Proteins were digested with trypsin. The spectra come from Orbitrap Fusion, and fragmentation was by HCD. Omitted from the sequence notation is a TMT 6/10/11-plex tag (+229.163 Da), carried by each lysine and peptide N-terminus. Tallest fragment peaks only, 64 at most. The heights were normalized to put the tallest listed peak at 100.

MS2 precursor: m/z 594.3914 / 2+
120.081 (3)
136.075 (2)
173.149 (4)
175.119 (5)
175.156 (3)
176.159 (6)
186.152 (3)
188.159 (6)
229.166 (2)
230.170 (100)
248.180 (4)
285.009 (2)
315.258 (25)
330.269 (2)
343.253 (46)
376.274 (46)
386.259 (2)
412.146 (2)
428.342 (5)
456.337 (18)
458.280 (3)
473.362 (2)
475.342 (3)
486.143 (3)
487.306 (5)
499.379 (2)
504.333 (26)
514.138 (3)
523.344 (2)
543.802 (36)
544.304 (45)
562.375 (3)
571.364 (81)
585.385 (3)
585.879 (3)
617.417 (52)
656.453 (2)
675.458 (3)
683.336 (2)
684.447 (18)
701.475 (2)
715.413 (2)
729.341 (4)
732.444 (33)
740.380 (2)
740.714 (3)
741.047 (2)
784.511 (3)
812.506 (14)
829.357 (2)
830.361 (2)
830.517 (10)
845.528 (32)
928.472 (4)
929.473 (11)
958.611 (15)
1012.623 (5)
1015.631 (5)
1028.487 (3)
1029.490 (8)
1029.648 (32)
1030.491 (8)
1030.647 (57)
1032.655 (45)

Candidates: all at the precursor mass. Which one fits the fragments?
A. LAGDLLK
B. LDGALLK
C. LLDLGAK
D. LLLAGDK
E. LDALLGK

C; LLDLGAK.

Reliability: highly likely
Identified fragments:
- cleaved tag, 230.170
- b3, 571.364
- y4, 617.417
- b1, 343.253
- y1, 376.274
- y5, 732.444
- y6, 845.528
- y3, 504.333
- a1, 315.258
- b2, 456.337
- b4, 684.447
- b6, 812.506
- a2, 428.342
- y3-NH3, 487.306
- a6, 784.511
- parent-H2O++, 585.385
- parent-NH3++, 585.879
- a4, 656.453
- y5-NH3, 715.413